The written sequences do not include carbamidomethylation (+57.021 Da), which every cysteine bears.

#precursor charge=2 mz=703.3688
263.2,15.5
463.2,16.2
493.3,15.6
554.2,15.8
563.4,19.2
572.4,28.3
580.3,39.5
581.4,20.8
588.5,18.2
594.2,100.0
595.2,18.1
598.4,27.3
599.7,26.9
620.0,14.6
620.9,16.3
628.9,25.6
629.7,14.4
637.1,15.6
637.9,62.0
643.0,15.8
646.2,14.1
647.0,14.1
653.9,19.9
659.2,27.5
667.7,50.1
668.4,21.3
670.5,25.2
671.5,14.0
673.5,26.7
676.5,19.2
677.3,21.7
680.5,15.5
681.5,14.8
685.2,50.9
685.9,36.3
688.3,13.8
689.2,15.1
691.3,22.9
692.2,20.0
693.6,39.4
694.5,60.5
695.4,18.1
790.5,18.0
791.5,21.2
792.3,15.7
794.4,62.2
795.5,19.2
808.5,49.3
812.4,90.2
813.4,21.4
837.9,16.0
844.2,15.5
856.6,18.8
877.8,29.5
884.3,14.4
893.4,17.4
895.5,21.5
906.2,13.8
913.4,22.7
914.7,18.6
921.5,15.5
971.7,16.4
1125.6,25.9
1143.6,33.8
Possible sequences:
1) ENKILN[Deamidated]VTTEML (high)
Modified residues: deamidation on N6 | Formula: C60H104N14O22S | Explained intensity: 44% | Bond coverage: 7 of 11 | Protein: Angiopoietin-related protein 1 (ANGPTL1, O95841) | Position in protein: 155-166 | Observed mass: 1404.723 Da | Stretches of unproven order: E1-I4, T9-E10
Annotated peaks: 263.2 [y2], 493.3 [y4], 580.3 [b5-H2O], 594.2 [y5], 595.2 [y5 M+1], 598.4 [b5], 637.9 [b11^2], 693.6 [y6], 694.5 [prec-H2O^2], 794.4 [b7-H2O], 795.5 [b7-H2O M+1], 808.5 [y7], 812.4 [b7], 813.4 [b7 M+1], 895.5 [b8-H2O], 913.4 [b8], 921.5 [y8], 1125.6 [b10-H2O], 1143.6 [b10]

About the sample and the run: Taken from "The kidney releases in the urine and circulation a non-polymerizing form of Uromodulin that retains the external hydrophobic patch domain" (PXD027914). Species: Homo sapiens. Sample details: method: Orbitrap Fusion Lumos, chymotrypsin digest, CID. Peptides were produced with chymotrypsin as the protease. The fragments were produced by CID. Fragment tolerance: 0.5 m/z.